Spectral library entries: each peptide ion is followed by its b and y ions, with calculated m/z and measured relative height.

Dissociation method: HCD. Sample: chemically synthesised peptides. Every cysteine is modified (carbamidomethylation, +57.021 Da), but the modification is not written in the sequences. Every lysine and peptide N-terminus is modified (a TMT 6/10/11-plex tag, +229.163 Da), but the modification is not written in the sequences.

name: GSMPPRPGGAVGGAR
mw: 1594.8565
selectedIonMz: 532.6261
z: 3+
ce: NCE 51
peaks:
  - [505.264, 100, "b3"]
  - [374.224, 98, "b2"]
  - [175.119, 65, "y1"]
  - [741.400, 56, "y9"]
  - [644.347, 22, "y8"]
  - [287.192, 15, "b1"]
  - [360.199, 15, "y4"]
  - [569.305, 12, "b10++"]
  - [587.326, 10, "y7"]
  - [459.267, 8, "y5"]
  - [533.787, 6, "b9++"]
  - [303.178, 5, "y3"]
  - [371.204, 5, "y9++"]
  - [546.307, 5, "y12++"]
  - [428.239, 3, "b6++"]
  - [530.305, 3, "y6"]
  - [602.317, 3, "b4"]
  - [246.156, 2, "y2"]
  - [497.781, 2, "y11++"]
  - [618.840, 2, "b11++"]
  - [675.861, 2, "b13++"]
  - [699.370, 2, "b5"]
  - [711.380, 2, "b14++"]

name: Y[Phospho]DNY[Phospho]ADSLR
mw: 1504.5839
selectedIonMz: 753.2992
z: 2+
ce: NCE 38
peaks:
  - [375.235, 100, "y3"]
  - [175.119, 72, "y1"]
  - [588.227, 32, "b2"]
  - [1131.363, 22, "b6"]
  - [918.372, 19, "y7"]
  - [702.270, 18, "b3"]
  - [288.203, 12, "y2"]
  - [945.299, 10, "b4"]
  - [1033.399, 10, "y8"]
  - [1016.336, 8, "b5"]
  - [490.262, 7, "y4"]
  - [561.299, 6, "y5"]
  - [1218.396, 4, "b7"]
  - [1331.479, 4, "b8"]
  - [804.329, 3, "y6"]

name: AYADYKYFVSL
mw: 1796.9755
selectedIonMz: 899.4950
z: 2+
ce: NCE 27
peaks:
  - [790.432, 100, "b9++"]
  - [740.897, 47, "b8++"]
  - [833.948, 40, "b10++"]
  - [650.335, 34, "b4"]
  - [667.363, 20, "b7++"]
  - [1148.655, 16, "y7"]
  - [301.207, 13, "b1"]
  - [585.832, 12, "b6++"]
  - [464.271, 8, "b2"]
  - [667.863, 8, "y9++"]
  - [535.308, 6, "b3"]
  - [1334.719, 4, "y9"]
  - [1497.783, 4, "y10"]
  - [1263.682, 3, "y8"]
  - [465.271, 2, "y4"]
  - [813.398, 2, "b5"]
  - [985.592, 2, "y6"]
  - [1170.656, 2, "b6"]
  - [219.134, 1, "y2"]

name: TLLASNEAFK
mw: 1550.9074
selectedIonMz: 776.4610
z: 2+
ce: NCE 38
peaks:
  - [376.276, 100, "y1"]
  - [444.302, 43, "b2"]
  - [331.218, 37, "b1"]
  - [557.386, 32, "b3"]
  - [523.344, 23, "y2"]
  - [594.381, 21, "y3"]
  - [628.423, 19, "b4"]
  - [924.499, 19, "y6"]
  - [995.536, 18, "y7"]
  - [958.541, 15, "b7"]
  - [1029.578, 13, "b8"]
  - [715.455, 12, "b5"]
  - [837.467, 11, "y5"]
  - [1108.620, 10, "y8"]
  - [723.424, 7, "y4"]
  - [829.498, 6, "b6"]
  - [1221.704, 6, "y9"]
  - [1176.646, 5, "b9"]

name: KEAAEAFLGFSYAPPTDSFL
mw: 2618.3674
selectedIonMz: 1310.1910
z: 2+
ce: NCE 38
peaks:
  - [776.383, 100, "y7"]
  - [987.588, 22, "b5"]
  - [1058.625, 20, "b6"]
  - [1205.693, 18, "b7"]
  - [587.428, 15, "b1"]
  - [679.330, 14, "y6"]
  - [716.471, 14, "b2"]
  - [787.508, 11, "b3"]
  - [858.545, 11, "b4"]
  - [1318.777, 10, "b8"]
  - [805.453, 9, "b11++"]
  - [761.937, 8, "b10++"]
  - [1375.799, 8, "b9"]
  - [1522.867, 4, "b10"]
  - [279.170, 3, "y2"]
  - [1609.899, 3, "b11"]
  - [847.420, 2, "y8"]

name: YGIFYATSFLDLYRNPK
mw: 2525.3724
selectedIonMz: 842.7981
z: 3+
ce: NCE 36
peaks:
  - [510.314, 100, "y6++"]
  - [473.328, 64, "y2"]
  - [710.407, 40, "b4"]
  - [563.339, 38, "b3"]
  - [450.255, 36, "b2"]
  - [393.234, 30, "b1"]
  - [873.471, 23, "b5"]
  - [376.276, 21, "y1"]
  - [587.371, 21, "y3"]
  - [982.528, 19, "y14++"]
  - [827.462, 15, "y12++"]
  - [944.508, 15, "b6"]
  - [1067.580, 15, "y16++"]
  - [908.993, 11, "y13++"]
  - [1019.620, 11, "y6"]
  - [791.943, 9, "y11++"]
  - [1045.556, 9, "b7"]
  - [567.827, 6, "y7++"]
  - [741.419, 6, "y10++"]
  - [970.511, 6, "b14++"]
  - [1027.533, 6, "b15++"]
  - [1132.588, 6, "b8"]
  - [1134.647, 6, "y7"]
  - [1507.767, 6, "b11"]
  - [372.240, 4, "y4++"]
  - [453.772, 4, "y5++"]
  - [624.369, 4, "y8++"]
  - [743.473, 4, "y4"]
  - [906.536, 4, "y5"]
  - [237.168, 2, "y2++"]
  - [697.903, 2, "y9++"]
  - [1039.070, 2, "y15++"]
  - [1247.731, 2, "y8"]
  - [1279.656, 2, "b9"]

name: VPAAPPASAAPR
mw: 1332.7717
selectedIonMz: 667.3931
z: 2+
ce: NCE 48
peaks:
  - [329.239, 100, "b1"]
  - [272.172, 42, "y2"]
  - [568.366, 40, "b4"]
  - [175.119, 30, "y1"]
  - [497.328, 23, "b3"]
  - [1005.548, 22, "y11"]
  - [766.421, 18, "y8"]
  - [669.368, 16, "y7"]
  - [343.209, 12, "y3"]
  - [414.246, 11, "y4"]
  - [501.278, 10, "y5"]
  - [426.291, 8, "b2"]
  - [572.315, 8, "y6"]
  - [383.714, 5, "y8++"]
  - [837.458, 5, "y9"]
  - [908.495, 4, "y10"]